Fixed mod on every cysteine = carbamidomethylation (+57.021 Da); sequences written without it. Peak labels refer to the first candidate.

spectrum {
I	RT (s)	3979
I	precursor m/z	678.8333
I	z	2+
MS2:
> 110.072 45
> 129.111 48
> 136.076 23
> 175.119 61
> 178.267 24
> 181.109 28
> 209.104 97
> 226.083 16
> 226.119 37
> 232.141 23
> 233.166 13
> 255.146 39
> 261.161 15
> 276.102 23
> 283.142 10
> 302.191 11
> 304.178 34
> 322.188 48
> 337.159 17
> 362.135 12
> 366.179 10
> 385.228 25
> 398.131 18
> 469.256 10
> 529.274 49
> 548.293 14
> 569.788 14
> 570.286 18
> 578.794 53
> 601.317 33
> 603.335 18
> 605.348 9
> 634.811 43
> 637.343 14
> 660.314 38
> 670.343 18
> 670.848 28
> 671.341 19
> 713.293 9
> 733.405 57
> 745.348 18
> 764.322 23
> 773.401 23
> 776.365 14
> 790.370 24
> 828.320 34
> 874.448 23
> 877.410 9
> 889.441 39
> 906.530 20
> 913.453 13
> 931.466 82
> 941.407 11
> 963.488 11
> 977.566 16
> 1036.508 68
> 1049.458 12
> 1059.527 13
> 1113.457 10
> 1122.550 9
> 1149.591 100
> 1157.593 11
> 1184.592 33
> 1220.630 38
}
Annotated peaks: y1 (175.119) | y2 (232.141) | internal PQG (283.142) | y5 (529.274) | y11-H2O²⁺ (569.788) | y11-NH3²⁺ (570.286) | y11²⁺ (578.794) | y6 (660.314) | y7 (773.401) | y8 (874.448) | y9-H2O (913.453) | y9 (931.466) | y10 (1059.527)
Best candidate: EAPQGTIMPAEGR (confidence 99%)
Theoretical neutral mass: 1355.6503 Da
Precursor mass error: +1.3 ppm
Share of listed intensity explained: 24%
Backbone bonds with an ion: 9 of 12
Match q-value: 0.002
Protein: Dual-specificity RNA methyltransferase RlmN (rlmN, Q2K3B1)
Location: 182-194
Protein's organism: Rhizobium etli
Residues whose order the peaks leave open: E1-A2, P9-E11
Probable second peptide in the scan: HALFVENSVEGR (2+, m/z 679.35): b2 (209.104) | b3 (322.188) | b4 (469.256) | y7 (790.370) | y8 (889.441) | y9 (1036.508) | y10 (1149.591) | y11 (1220.630)

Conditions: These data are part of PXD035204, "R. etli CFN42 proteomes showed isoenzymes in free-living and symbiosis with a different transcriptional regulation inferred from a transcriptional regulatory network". Sample from Rhizobium etli CFN 42. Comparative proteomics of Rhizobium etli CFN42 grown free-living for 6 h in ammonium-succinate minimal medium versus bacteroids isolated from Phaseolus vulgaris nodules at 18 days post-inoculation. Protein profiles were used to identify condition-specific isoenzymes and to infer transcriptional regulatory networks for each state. The digestion used trypsin. Peptides were fragmented with HCD and the spectra were recorded on LTQ.